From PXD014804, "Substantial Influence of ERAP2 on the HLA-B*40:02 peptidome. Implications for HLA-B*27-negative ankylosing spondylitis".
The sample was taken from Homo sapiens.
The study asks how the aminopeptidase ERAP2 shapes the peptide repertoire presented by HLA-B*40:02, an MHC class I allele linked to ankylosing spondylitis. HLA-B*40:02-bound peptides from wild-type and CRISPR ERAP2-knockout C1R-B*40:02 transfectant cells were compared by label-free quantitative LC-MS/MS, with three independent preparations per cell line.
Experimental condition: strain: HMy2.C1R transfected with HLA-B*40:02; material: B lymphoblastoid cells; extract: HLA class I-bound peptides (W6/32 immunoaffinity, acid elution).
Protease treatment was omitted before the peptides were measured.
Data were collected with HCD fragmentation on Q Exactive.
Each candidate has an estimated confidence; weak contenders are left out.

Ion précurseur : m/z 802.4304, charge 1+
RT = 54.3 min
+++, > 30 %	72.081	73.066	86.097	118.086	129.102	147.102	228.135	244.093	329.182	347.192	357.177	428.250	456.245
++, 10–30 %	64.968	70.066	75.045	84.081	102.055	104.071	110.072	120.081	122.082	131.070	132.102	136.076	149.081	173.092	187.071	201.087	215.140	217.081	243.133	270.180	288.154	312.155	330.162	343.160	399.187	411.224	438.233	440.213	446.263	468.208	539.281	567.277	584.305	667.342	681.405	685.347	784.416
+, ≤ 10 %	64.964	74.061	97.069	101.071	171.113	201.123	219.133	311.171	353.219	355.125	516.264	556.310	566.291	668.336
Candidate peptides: {"GEGLVQTV": "98%"}
Modifications: none; Molecular formula: C34H59N9O13; Monoisotopic mass: 801.4232 Da; Error: -0.1 ppm; Source protein: Nucleolar protein 6 (NOL6, Q9H6R4); Residues: 1130-1137; Protein's organism: Homo sapiens; Observed mass: 801.423 Da
Assigned peaks:
* 72.081 = imm. V
* 74.061 = imm. T
* 86.097 = imm. L/I
* 101.071 = imm. Q
* 102.055 = imm. E
* 118.086 = y1
* 187.071 = b2
* 201.123 = y2-18
* 219.133 = y2
* 244.093 = b3
* 270.180 = GLV internal
* 329.182 = y3-18
* 347.192 = y3
* 357.177 = b4
* 428.250 = y4-18
* 438.233 = b5-18
* 446.263 = y4
* 456.245 = b5
* 556.310 = a6
* 566.291 = b6-18
* 567.277 = b6-17
* 584.305 = b6
* 667.342 = b7-18
* 685.347 = b7
* 784.416 = precursor-18